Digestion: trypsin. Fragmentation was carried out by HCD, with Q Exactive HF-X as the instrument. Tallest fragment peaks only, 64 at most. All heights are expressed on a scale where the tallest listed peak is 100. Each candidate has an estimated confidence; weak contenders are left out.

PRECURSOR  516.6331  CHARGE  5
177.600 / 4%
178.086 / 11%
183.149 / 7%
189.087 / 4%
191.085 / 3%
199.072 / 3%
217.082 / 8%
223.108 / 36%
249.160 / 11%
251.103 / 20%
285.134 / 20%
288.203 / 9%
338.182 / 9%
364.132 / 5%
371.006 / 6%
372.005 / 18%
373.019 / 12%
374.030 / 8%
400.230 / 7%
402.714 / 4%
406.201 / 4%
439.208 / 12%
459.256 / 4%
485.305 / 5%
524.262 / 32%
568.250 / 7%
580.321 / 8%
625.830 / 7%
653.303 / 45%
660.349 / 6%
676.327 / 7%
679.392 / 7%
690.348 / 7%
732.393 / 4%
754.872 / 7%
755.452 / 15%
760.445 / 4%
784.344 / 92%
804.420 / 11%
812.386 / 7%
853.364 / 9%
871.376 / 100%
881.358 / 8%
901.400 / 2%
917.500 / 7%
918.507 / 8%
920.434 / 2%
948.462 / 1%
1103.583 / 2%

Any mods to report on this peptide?
Negative.

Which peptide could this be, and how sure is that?
HFPGEDGDTDEEFWIKEDEKR
Estimated confidence: 99%
Could also be: none close

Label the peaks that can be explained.
285.13 [b2]; 402.71 [y6++]; 439.21 [b4]; 459.26 [y7++]; 568.25 [b5]; 625.83 [y9++]; 676.33 [y5]; 690.35 [y10++]; 754.87 [y11++]; 804.42 [y6]; 812.39 [y12++]; 917.50 [y7]; 918.51 [y7 13C]; 1103.58 [y8]

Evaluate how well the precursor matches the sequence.
The theoretical m/z is 516.6322, which gives an error of +1.7 ppm.

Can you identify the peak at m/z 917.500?
Assignment for m/z 917.500: y7, i.e. the last 7 residues (IKEDEKR), charge 1+.

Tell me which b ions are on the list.
b2, b4 and b5.